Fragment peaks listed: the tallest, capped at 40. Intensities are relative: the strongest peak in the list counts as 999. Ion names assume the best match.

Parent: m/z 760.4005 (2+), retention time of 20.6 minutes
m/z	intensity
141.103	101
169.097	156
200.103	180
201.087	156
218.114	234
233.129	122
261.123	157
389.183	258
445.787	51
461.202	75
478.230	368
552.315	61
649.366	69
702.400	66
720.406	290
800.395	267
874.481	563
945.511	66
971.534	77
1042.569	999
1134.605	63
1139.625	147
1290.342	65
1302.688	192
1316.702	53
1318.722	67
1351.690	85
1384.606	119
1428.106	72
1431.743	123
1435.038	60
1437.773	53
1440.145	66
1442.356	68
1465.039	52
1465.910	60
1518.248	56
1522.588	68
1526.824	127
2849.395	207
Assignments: 218.114 [y2 +QA], 478.230 [y4 +PY], 800.395 [y7 +PPQ], 1351.690 [y13], 169.097 [b2 +PA], 649.366 [b7], 720.406 [b8 +A], 1042.569 [b11 +PPQ], 1139.625 [b12 +P], 1302.688 [b13 +Y], 200.103 [y2-H2O], 201.087 [y2-NH3], 461.202 [y4-NH3], 702.400 [b8-H2O], 141.103 [a2], 233.129 [internal-PY-CO], 261.123 [internal-PY], 389.183 [internal-QPY], 552.315 [internal-PTGPKA]
Candidates:
1) PAPTGPKAPPQPYQA: 90%
PTMs: none; Error: +2.2 ppm; Matched intensity: 65%; Backbone bonds with an ion: 6 of 14; Precursor neutral mass: 1518.786 Da

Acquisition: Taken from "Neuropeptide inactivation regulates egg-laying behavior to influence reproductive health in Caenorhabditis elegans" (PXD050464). Organism: Caenorhabditis elegans. The study uses mass spectrometry-based peptidomics of whole C. elegans to screen for neuropeptidases and profile their in vivo specificity against endogenous neuropeptides. NEP-2, a neprilysin ortholog, was identified as regulating specific neuropeptides, including those of the egg-laying circuit. Experimental condition: material: whole worms (adult hermaphrodites); time: day 2 adult; extract: acidified methanol, hexane delipidated, size-exclusion >700 Da, C18 desalted (endogenous peptides). Proteolytic digestion was not part of the sample preparation. The instrument in this experiment was Q Exactive.